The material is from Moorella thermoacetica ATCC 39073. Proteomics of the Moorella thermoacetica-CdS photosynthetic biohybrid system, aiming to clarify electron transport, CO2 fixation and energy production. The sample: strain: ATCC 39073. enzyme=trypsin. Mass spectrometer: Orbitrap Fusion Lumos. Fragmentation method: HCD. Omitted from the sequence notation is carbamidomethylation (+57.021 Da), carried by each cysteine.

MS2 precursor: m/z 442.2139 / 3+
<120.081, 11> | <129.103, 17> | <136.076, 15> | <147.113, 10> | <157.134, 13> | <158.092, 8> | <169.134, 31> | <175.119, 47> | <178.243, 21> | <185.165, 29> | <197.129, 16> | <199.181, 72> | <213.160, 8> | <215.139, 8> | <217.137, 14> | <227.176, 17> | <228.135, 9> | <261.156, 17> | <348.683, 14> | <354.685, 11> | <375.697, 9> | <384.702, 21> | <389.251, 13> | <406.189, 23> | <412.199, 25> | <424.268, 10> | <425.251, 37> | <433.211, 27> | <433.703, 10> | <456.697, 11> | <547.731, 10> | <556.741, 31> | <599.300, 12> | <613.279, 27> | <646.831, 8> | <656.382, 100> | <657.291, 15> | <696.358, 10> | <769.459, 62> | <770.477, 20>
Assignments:
* 175.119 = y1 +R
* 456.697 = y8^2
* 556.741 = y10^2 +AE
* 613.279 = y11^2 +L
* 213.160 = b2 +VL
* 158.092 = y1-NH3
* 424.268 = y4-H2O
* 425.251 = y4-NH3
* 547.731 = y10-H2O^2
* 185.165 = a2
Peptide: VLAEMVSDPGIR plus a calcium ion in place of two protons (+37.947 Da), site not determined 40%
Neutral mass: 1323.620 Da